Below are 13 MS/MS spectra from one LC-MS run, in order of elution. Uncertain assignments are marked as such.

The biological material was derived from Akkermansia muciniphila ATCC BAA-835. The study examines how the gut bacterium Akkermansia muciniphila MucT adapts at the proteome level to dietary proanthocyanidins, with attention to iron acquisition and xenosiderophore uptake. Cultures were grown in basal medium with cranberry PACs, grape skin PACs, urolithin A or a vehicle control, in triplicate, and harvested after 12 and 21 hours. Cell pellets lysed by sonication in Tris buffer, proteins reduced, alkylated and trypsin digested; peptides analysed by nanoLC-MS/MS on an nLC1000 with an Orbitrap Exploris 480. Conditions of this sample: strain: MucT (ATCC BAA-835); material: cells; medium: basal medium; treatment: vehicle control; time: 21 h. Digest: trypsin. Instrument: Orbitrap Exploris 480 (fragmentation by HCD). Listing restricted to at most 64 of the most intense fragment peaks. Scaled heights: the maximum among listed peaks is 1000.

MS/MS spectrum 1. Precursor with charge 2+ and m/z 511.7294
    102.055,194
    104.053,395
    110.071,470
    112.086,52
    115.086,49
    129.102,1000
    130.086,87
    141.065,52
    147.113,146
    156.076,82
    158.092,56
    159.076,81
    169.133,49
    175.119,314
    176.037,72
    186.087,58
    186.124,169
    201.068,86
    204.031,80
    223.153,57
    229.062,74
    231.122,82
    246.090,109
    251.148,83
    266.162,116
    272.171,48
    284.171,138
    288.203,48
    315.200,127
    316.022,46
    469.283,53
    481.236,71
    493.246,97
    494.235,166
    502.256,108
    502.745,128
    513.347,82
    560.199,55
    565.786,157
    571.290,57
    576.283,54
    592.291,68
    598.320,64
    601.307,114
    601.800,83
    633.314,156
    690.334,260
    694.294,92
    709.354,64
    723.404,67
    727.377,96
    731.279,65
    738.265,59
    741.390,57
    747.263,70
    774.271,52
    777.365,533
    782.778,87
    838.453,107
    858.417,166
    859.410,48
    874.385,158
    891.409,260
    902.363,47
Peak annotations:
mz,ion
104.05,imm M
112.09,imm R-NH3
158.09,y1-NH3+
175.12,y1+
229.06,b2-NH3+
246.09,b2+
288.20,y2+
633.31,y5+
690.33,y6+
777.37,y7+
874.39,y8-NH3+
891.41,y8+
Leading candidate: MNSGGC(pam)NIR (prob. 0.70)

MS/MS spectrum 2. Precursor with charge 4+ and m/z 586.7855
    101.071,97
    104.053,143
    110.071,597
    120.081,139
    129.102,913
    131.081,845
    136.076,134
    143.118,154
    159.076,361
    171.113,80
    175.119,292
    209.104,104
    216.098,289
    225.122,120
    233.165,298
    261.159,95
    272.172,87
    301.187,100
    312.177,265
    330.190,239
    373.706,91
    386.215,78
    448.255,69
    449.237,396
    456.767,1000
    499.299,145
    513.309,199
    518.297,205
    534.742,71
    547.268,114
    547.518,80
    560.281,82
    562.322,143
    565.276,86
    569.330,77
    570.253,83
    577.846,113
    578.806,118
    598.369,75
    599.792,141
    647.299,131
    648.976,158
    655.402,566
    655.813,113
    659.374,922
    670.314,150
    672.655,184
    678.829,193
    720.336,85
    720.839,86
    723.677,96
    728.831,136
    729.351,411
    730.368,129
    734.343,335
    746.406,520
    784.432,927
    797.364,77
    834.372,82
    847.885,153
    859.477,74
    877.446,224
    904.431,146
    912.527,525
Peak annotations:
mz,ion
101.07,imm Q
104.05,imm M
110.07,imm H
131.08,a2+
136.08,imm Y
143.12,internal GL-CO
159.08,b2+
171.11,internal GL
175.12,y1+
209.10,internal AH
216.10,b3+
225.12,y3++
312.18,y2+
330.19,y5++
373.71,y6++
449.24,y3+
547.27,y18++++
547.52,y18++++ isotope
560.28,y9++
562.32,y4+
647.30,y10++
648.98,y15+++
659.37,y5+
670.31,b12++
672.66,y16+++
728.83,y11++
729.35,y18+++
734.34,b13++
746.41,y6+
797.36,y12++
834.37,b15-H2O++
847.89,y13++
877.45,y7+
904.43,y14++
Leading candidate: SAGLAHLTHYC(pam)NQMSPLHHR (prob. 0.90)
Theoretical neutral mass: 2343.1113 Da

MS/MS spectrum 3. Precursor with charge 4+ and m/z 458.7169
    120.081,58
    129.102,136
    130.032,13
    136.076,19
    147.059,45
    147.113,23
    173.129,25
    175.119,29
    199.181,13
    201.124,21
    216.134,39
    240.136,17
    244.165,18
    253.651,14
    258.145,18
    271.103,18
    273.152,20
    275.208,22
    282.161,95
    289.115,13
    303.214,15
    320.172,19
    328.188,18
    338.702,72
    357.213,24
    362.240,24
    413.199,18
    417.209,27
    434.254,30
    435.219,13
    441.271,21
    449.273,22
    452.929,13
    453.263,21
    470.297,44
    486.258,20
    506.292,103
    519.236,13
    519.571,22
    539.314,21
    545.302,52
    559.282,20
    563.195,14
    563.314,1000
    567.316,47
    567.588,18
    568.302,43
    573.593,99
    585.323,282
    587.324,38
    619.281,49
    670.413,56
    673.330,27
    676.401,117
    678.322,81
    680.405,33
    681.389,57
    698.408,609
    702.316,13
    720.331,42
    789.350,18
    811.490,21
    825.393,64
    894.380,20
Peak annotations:
mz,ion
120.08,imm F
136.08,imm Y
175.12,y1+
303.21,y2+
413.20,y6++
417.21,b7++
434.25,y3+
519.24,y12+++
519.57,y12+++ isotope
573.59,y13+++
678.32,y5+
825.39,y6+
Leading candidate: IYRPSDTC(pam)FDEMKR (prob. 0.40)

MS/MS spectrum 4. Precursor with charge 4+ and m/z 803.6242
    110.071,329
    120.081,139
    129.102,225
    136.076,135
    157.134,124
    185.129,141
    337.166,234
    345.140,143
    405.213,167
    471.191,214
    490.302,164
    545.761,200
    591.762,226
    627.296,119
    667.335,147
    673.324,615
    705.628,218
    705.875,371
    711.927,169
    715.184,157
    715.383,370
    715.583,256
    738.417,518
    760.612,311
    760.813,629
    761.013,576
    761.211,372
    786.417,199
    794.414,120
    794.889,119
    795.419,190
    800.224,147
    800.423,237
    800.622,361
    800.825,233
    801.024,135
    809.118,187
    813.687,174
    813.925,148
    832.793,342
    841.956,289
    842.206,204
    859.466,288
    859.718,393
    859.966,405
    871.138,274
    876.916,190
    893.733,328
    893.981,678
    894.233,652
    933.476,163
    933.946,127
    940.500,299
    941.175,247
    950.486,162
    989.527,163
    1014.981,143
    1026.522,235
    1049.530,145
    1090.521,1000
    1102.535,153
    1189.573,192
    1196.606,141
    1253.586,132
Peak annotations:
mz,ion
110.07,imm H
136.08,imm Y
337.17,y6++
471.19,b8++
591.76,b10++
673.32,y6+
786.42,y7+
876.92,y16++
1014.98,y18++
Leading candidate: SHYHSAEELQYIIEESHENGALPQESGR as its M+1 isotope (prob. 0.55)

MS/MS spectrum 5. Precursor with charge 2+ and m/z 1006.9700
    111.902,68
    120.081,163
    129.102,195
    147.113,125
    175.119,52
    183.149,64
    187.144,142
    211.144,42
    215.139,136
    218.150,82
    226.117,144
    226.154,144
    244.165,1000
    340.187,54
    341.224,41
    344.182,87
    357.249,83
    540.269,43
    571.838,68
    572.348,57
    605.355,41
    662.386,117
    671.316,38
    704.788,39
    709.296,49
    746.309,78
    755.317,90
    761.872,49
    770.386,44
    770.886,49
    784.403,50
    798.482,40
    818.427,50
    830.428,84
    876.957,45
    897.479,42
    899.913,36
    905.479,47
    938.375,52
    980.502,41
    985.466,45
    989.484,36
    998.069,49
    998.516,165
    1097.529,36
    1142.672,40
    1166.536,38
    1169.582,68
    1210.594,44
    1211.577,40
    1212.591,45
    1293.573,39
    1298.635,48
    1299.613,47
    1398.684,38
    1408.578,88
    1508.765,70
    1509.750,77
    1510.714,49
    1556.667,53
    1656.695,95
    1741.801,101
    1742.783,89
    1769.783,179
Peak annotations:
mz,ion
120.08,imm F
129.10,y1-H2O+
147.11,y1+
183.15,internal IP-CO
187.14,a2+
211.14,internal IP
215.14,b2+
226.15,y2-H2O+
244.17,y2+
344.18,b3+
357.25,y3+
830.43,y7-H2O+
899.91,y15++
938.38,b8+
1212.59,y10+
1293.57,b11+
1408.58,b12+
1556.67,y13+
1656.70,b14+
1769.78,b15+
Leading candidate: TLELDDNDNLQDTFIPK plus a sodium ion in place of a proton (+21.982 Da), site not determined (prob. 0.90)

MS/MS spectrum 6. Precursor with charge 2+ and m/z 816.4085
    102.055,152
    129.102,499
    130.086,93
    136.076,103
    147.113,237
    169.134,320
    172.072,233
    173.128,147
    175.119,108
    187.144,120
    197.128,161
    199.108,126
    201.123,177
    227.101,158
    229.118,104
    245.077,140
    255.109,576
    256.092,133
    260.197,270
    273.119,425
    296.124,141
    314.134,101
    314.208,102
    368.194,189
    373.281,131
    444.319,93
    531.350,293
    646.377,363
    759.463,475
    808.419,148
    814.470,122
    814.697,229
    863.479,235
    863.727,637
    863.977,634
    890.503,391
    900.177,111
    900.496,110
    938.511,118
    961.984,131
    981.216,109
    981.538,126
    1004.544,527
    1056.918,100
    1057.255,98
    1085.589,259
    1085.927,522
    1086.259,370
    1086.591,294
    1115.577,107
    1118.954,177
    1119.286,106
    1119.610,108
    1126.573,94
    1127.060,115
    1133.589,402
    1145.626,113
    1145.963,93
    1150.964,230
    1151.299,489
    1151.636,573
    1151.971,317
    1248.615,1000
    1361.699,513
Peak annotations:
mz,ion
129.10,y1-H2O+
130.09,y1-NH3+
147.11,y1+
172.07,b2+
255.11,b3-H2O+
256.09,b3-NH3+
260.20,y2+
273.12,b3+
368.19,b4-H2O+
373.28,y3+
444.32,y4+
531.35,y5+
646.38,y6+
759.46,y7+
Leading candidate: NGTLDE(-h2o)NM(ox)LDSAILK (prob. 0.45) / NGTLD(-h2o)ENM(ox)LDSAILK (prob. 0.40)
The peaks do not settle the modification site.

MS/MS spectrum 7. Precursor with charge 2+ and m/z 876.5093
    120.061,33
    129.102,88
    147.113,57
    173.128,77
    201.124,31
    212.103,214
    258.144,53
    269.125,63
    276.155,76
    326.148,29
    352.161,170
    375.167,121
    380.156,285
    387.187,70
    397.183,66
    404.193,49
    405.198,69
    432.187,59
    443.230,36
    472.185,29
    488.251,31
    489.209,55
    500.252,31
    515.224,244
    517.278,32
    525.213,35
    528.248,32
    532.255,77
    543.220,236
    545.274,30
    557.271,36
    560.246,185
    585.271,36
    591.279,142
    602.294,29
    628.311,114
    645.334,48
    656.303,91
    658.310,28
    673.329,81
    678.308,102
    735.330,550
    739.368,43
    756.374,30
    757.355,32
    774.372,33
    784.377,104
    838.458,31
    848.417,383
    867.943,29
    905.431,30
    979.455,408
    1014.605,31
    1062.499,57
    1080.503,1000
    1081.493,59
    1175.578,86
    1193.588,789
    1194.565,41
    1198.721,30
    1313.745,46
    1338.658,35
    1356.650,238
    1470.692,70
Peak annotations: none
Leading candidate: unknown

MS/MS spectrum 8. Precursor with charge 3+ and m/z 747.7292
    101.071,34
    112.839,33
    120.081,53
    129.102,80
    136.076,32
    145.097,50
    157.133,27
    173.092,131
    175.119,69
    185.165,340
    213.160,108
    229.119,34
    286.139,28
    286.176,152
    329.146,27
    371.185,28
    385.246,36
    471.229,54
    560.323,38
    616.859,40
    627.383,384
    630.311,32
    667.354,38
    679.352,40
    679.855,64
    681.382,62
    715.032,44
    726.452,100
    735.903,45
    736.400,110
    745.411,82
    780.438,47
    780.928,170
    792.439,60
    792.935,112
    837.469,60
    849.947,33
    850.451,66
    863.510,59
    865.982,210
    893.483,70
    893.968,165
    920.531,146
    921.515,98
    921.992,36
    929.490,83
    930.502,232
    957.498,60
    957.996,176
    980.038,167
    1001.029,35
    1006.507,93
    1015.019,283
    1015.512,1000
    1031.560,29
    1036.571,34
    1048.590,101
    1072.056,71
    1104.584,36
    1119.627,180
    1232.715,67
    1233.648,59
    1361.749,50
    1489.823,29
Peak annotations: none
Leading candidate: no reliable match

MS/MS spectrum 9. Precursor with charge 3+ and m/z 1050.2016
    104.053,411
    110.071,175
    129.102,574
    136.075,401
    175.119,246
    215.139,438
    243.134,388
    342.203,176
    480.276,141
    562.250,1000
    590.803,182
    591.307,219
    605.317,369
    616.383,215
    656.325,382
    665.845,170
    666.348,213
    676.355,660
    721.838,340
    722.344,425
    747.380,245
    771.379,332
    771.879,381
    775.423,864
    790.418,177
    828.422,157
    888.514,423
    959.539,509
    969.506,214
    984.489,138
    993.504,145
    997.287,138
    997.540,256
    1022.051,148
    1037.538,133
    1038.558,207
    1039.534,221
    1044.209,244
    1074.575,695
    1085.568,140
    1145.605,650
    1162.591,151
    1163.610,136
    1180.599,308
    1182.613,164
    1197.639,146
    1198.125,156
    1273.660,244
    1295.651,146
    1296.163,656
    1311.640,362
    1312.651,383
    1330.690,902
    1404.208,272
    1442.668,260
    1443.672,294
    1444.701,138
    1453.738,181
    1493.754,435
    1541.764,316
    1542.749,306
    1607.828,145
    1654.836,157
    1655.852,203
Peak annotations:
mz,ion
104.05,imm M
110.07,imm H
136.08,imm Y
175.12,y1+
215.14,a2+
243.13,b2+
342.20,b3+
480.28,y9++
590.80,b11++
591.31,b11++ isotope
605.32,y5+
656.33,b12++
665.85,y13++
666.35,y13++ isotope
676.36,y6+
721.84,b13++
722.34,b13++ isotope
747.38,y14++
771.38,b14++
771.88,b14++ isotope
775.42,y7+
888.51,y8+
959.54,y9+
984.49,y18++
1074.58,y10+
1145.61,y11+
1162.59,b11-H2O+
1180.60,b11+
1273.66,y12+
1295.65,y24++
1296.16,y24++ isotope
1311.64,b12+
1312.65,b12+ isotope
1330.69,y13+
1442.67,b13+
1443.67,b13+ isotope
1444.70,y27-NH3++
1493.75,y14+
1541.76,b14+
1654.84,b15+
1655.85,b15+ isotope
Leading candidate: EIVSEPVHFAAMMVLYGQADAIVAGNMKR as its M+1 isotope (prob. 0.99)
Theoretical neutral mass: 3146.5715 Da

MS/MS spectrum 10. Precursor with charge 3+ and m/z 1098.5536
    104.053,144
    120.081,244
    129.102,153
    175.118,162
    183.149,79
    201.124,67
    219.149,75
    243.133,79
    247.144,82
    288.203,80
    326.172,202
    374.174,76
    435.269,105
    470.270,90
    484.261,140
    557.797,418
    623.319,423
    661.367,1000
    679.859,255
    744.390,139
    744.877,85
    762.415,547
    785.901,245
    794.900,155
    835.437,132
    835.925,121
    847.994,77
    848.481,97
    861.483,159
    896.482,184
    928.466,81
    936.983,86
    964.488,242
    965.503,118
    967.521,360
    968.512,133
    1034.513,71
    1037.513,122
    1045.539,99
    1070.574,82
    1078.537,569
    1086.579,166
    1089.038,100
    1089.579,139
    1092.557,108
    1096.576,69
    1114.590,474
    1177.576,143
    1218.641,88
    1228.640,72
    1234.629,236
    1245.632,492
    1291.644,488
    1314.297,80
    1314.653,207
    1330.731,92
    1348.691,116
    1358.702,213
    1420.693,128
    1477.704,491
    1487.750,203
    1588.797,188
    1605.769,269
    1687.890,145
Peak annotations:
mz,ion
104.05,imm M
120.08,imm F
175.12,y1+
201.12,internal TV
243.13,internal LE
288.20,y2+
374.17,internal MLE
435.27,y3+
470.27,b4+
484.26,b9++
557.80,b10++
623.32,b11++
661.37,y5+
679.86,b12++
744.39,b13++
762.42,y6+
785.90,b14-H2O++
794.90,b14++
835.44,b15-H2O++
835.93,b15-NH3++
861.48,y7+
896.48,b8+
928.47,b17-NH3++
936.98,b17++
964.49,y8+
967.52,b9+
1078.54,y9+
1092.56,p-NH3+++
1096.58,b10-H2O+
1114.59,b10+
1234.63,y11+
1245.63,b11+
1291.64,y12+
1358.70,b12+
1420.69,y13+
1477.70,y14+
1487.75,b13+
1588.80,b14+
1605.77,y15+
1687.89,b15+
Leading candidate: EAIRPETVAFMLETVQGEGGVNCVTPEFLR as its M+1 isotope (prob. 0.99)
Theoretical neutral mass: 3291.6268 Da

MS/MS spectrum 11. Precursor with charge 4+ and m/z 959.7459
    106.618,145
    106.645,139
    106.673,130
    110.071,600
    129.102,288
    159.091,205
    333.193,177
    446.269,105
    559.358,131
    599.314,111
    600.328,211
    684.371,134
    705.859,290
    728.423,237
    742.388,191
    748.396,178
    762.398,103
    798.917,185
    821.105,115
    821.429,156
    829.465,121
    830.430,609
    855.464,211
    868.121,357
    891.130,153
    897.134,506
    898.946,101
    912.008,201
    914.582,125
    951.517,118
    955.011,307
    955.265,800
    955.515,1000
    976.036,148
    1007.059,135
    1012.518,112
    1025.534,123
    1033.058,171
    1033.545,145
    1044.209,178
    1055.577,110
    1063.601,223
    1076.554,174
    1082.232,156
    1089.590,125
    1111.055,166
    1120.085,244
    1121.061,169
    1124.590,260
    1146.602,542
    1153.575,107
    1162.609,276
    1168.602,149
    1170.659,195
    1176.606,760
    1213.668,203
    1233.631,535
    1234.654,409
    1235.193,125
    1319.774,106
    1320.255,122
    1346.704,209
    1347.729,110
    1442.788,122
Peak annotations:
mz,ion
110.07,imm H
129.10,y1-H2O+
159.09,imm W
333.19,y2+
705.86,b12++
742.39,y13++
762.40,y6+
830.43,b21+++
868.12,b22+++
897.13,b23+++
898.95,b15++
955.01,p-H2O++++
955.27,p-H2O++++ isotope
955.52,p-H2O++++ 2nd isotope
1044.21,b28+++
1055.58,y19++
1076.55,b18++
1111.06,b19-H2O++
1120.09,y20++
1124.59,b30+++
1146.60,y10+
1176.61,b20++
1233.63,y11+
1346.70,y12+
Leading candidate: VFNPDRRIPAEDWEALLESLHLSPSSLGLQMWK as its M+1 isotope (prob. 0.90)
Theoretical neutral mass: 3833.9563 Da

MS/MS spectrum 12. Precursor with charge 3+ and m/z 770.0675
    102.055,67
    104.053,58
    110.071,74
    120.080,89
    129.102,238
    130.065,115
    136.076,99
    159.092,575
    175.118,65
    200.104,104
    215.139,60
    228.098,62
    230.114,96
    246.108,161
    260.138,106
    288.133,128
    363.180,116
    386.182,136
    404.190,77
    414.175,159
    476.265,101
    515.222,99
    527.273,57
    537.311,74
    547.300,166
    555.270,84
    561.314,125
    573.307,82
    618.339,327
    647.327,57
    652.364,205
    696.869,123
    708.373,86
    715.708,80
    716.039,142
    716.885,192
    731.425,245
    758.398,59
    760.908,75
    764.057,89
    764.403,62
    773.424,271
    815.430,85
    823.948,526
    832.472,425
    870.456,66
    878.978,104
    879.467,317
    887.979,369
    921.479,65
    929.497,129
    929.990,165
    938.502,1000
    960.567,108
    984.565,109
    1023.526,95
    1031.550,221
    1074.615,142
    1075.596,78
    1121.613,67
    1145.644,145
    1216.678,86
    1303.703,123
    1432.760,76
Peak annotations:
mz,ion
102.06,imm E
104.05,imm M
159.09,imm W
175.12,y1+
215.14,internal TL
228.10,b3-H2O+
230.11,internal TQ
246.11,b3+
260.14,internal TW-CO
288.13,internal TW
363.18,y3+
414.18,b4-H2O+
476.27,y4+
515.22,b5-H2O+
547.30,y5+
618.34,y6+
652.36,y13++
708.37,y14-NH3++
716.89,y14++
731.43,y7+
764.06,p-NH3+++
773.42,y15++
823.95,y16++
832.47,y8+
878.98,y17-H2O++
879.47,y17-NH3++
887.98,y17++
929.50,y18-H2O++
929.99,y18-NH3++
938.50,y18++
960.57,y9+
1031.55,y19++
1074.62,y10+
1145.64,y11+
1216.68,y12+
1303.70,y13+
1432.76,y14+
Leading candidate: SGTWTQTLESAANKTLAAIMGR as its M+1 isotope (prob. 0.99)
Theoretical neutral mass: 2306.1689 Da

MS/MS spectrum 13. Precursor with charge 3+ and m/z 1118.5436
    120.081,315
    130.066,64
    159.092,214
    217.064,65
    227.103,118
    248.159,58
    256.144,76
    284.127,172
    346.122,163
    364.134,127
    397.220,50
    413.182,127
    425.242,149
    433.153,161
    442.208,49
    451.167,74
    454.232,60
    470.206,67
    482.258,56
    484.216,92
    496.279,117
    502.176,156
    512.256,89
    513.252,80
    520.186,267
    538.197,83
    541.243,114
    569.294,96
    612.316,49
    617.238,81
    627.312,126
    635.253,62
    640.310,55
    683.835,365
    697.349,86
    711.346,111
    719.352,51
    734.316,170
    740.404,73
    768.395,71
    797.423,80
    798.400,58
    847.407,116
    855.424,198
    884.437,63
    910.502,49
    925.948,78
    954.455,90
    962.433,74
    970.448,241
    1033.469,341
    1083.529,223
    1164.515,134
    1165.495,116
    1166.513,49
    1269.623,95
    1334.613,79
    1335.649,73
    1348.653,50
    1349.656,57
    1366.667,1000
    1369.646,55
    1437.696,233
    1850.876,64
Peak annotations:
mz,ion
120.08,imm F
159.09,imm W
217.06,b2+
227.10,internal PE
248.16,y2+
284.13,internal GPE
346.12,b3-H2O+
364.13,b3+
413.18,internal PEW
425.24,internal PVID
433.15,b4-H2O+
451.17,b4+
470.21,internal GPEW
482.26,y4+
484.22,internal PEWA
496.28,internal PVIDA
520.19,b5-H2O+
538.20,b5+
569.29,y5+
617.24,b6-H2O+
635.25,b6+
683.84,y12++
697.35,y6+
719.35,y13++
734.32,b7+
768.40,y7+
847.41,b8+
855.42,y8+
962.43,b9+
970.45,y9+
1033.47,b10+
1083.53,y10+
1164.52,b11+
1269.62,y11+
1334.61,b13+
1348.65,y12-H2O+
1349.66,y12-NH3+
1366.67,y12+
1437.70,y13+
Leading candidate: (+26)-CSFSSPVIDAMIGLGPEWAPWLDSAQSSFTK (prob. 0.90)
Theoretical neutral mass: 3352.5784 Da